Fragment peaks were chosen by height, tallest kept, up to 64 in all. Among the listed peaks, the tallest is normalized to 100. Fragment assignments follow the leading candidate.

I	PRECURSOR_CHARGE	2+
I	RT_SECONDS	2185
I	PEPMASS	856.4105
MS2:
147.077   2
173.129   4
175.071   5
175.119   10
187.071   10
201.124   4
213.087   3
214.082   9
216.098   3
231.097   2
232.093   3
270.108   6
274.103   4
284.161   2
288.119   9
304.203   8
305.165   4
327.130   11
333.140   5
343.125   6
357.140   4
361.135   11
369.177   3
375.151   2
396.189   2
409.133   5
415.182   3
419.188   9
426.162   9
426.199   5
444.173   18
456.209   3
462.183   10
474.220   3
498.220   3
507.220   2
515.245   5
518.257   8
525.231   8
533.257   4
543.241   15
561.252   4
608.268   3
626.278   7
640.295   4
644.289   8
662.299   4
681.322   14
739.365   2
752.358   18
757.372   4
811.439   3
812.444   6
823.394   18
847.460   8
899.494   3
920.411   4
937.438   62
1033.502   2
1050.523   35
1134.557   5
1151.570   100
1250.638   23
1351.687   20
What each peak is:
* 175.12 = y1
* 419.19 = y3
* 518.26 = y4
* 681.32 = y5
* 752.36 = y6
* 823.39 = y7
* 937.44 = y8
* 1050.52 = y9
* 1151.57 = y10
* 1250.64 = y11
* 1351.69 = y12
* 175.07 = b2
* 232.09 = b3
* 361.14 = b4
* 462.18 = b5
* 561.25 = b6
* 662.30 = b7
* 920.41 = y8-NH3
* 1033.50 = y9-NH3
* 214.08 = b3-H2O
* 343.13 = b4-H2O
* 444.17 = b5-H2O
* 543.24 = b6-H2O
* 644.29 = b7-H2O
* 757.37 = b8-H2O
* 147.08 = a2
* 333.14 = a4
* 533.26 = a6
* 173.13 = internal TV-CO
* 187.07 = internal GE
* 201.12 = internal TV
* 213.09 = internal ET-H2O
* 231.10 = internal ET
* 270.11 = internal GET-H2O
* 274.10 = internal SGE
* 288.12 = internal GET
* 375.15 = internal SGET
Candidate: SSGETVTINAAYVDER
ID confidence: 99%
Formula: C71H114N20O29
Calculated mass: 1710.8061 Da
Precursor error: +0.2 ppm
Explained intensity: 79%
From protein: ATP-dependent protease ATPase subunit HslU (hslU, Q0KF69)
Species: Cupriavidus necator
Precursor neutral mass: 1710.806 Da

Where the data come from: Source organism: Cupriavidus necator H16. Recorded for this sample: strain: H16 (DSM 428); genome: GCA_000009285.2; material: whole cells; setting: chemostat steady state; medium: minimal medium, ammonium limitation (fructose carbon source); dilution rate: 0.20 per hour. The digesting enzyme was trypsin. Fragment spectra were generated by HCD and measured on Q Exactive HF.